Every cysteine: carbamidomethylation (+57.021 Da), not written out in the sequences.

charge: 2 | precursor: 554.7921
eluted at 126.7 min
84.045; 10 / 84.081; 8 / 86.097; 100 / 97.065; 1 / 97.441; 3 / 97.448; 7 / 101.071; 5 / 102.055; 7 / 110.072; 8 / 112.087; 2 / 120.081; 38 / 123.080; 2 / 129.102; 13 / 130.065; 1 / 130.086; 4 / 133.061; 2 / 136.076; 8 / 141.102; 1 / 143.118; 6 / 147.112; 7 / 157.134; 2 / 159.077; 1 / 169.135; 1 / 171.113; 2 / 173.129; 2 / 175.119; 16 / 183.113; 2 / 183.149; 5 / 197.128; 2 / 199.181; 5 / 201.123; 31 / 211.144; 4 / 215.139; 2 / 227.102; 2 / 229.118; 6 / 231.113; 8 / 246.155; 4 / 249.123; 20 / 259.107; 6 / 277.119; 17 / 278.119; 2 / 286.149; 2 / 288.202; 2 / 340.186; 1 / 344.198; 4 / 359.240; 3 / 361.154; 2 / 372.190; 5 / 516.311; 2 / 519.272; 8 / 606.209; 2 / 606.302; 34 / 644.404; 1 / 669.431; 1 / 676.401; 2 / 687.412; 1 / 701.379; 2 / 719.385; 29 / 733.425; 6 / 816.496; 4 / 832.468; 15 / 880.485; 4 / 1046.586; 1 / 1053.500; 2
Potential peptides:
#1 EFILSCLAR: 99%
Modified residues: only the fixed ones
Elemental formula: C49H81N13O14S
Explained intensity: 69%
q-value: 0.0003
Protein: Nuclear receptor-binding protein 2 (Nrbp2, Q91V36)
Location: 279-287
Species: Mus musculus
Neutral mass: 1107.570 Da
Ions assigned:
imm E-H2O	84.045
imm L/I	86.097
a(1)	102.055
imm R-NH3	112.087
imm F	120.081
internal-LS-CO	173.129
y(1)	175.119
internal-LS-H2O	183.113
internal-LS	201.123
y(2)	246.155
a(2)	249.123
b(2)-H2O	259.107
b(2)	277.119
y(3)	359.240
internal-LSC	361.154
b(3)-H2O	372.190
y(4)	519.272
y(5)	606.302
y(6)-H2O	701.379
y(6)	719.385
y(7)	832.468

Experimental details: Sample from Mus musculus. Experimental condition: material: whole brain lysate immunoprecipitate; treatment: anti-Gαo IP, GDP; dose: 100 µM nucleotide; extract: gel plug in-gel tryptic digest. Proteins were digested with trypsin. Data were collected with HCD fragmentation on Q Exactive Plus.